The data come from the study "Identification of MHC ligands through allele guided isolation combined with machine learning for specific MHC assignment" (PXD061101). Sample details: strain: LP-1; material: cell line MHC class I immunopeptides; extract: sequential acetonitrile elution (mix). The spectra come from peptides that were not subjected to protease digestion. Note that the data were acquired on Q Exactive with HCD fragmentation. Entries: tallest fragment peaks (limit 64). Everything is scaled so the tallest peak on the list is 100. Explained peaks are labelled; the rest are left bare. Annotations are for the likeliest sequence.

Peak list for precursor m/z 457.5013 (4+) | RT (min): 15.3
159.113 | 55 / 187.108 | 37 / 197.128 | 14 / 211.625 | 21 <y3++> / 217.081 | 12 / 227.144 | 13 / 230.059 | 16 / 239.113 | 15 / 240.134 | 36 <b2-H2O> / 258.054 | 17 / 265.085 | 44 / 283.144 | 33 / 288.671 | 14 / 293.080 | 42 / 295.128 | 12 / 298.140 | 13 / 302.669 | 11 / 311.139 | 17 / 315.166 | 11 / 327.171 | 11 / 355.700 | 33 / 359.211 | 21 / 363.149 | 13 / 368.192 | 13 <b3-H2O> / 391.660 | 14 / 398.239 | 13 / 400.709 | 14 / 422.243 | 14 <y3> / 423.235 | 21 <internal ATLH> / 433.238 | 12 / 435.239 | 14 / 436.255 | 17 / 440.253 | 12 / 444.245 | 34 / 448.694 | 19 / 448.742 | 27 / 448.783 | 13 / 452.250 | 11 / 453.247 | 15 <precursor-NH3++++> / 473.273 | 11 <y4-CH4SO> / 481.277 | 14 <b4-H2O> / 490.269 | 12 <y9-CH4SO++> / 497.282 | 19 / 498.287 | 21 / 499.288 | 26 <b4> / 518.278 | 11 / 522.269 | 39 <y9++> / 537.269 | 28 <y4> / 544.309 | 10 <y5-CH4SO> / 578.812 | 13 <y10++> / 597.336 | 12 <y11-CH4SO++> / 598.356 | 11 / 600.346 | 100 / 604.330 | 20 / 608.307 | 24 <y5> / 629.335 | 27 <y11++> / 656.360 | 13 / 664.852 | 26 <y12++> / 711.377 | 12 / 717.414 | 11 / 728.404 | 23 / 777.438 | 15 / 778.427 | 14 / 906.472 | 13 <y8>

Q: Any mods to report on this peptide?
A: Yes: oxidation on M14.

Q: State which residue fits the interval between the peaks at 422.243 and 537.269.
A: Gap of 115.026 observed, consistent with residue mass 115.027 for aspartate (D).

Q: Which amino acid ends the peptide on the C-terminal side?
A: Residue: lysine (K).

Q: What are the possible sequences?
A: EKQIATLHAQVADM(ox)KK - 99%

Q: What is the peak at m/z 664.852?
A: For m/z 664.852, the assignment is y12++: the last 12 residues (ATLHAQVADMKK), charge 2+.